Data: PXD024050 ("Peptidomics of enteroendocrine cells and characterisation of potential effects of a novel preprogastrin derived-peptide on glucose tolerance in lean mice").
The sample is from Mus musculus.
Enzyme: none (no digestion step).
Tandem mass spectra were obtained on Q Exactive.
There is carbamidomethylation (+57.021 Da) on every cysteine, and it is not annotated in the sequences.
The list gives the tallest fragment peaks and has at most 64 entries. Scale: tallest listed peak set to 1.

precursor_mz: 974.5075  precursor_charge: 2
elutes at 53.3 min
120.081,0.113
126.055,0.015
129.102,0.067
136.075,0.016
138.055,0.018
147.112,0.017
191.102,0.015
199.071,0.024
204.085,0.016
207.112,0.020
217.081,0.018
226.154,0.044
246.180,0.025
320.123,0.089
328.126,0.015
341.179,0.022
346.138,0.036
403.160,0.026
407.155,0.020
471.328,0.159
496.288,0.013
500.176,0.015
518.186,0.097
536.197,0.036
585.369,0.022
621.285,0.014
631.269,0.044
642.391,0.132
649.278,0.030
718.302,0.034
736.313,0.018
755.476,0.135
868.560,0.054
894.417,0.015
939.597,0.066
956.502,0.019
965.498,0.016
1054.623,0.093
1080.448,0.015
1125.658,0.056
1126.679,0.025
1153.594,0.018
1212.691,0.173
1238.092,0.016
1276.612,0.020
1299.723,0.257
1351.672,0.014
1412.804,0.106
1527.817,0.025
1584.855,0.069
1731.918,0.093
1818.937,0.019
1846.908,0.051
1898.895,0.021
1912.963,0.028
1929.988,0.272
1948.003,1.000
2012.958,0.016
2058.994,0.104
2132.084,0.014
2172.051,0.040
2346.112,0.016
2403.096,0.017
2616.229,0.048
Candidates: {"ESFGDLSSADAILGNPKVK": "99%"}
Mods: none
Chemical formula: C85H138N22O30
Precursor mass error: +2.8 ppm
Intensity explained: 77%
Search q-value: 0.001
Protein match: Hemoglobin fetal subunit beta (P02081)
Residues: 42-60
Taxon: Bos taurus
Measured neutral mass: 1947.000 Da
Marked peaks:
120.081  imm(F)
129.102  y_1-H2O
147.112  y_1
199.071  b_2-H2O
217.081  b_2
226.154  int PK
246.180  y_2
320.123  int FGD
346.138  b_3-H2O
403.160  b_4-H2O
407.155  int SFGD
471.328  y_4
518.186  b_5-H2O
536.197  b_5
585.369  y_5
621.285  a_6
631.269  b_6-H2O
642.391  y_6
649.278  b_6
718.302  b_7-H2O
736.313  b_7
755.476  y_7
868.560  y_8
939.597  y_9
965.498  parent-H2O++
1054.623  y_10
1080.448  b_11
1125.658  y_11
1212.691  y_12
1299.723  y_13
1412.804  y_14
1584.855  y_16
1731.918  y_17
1948.003  parent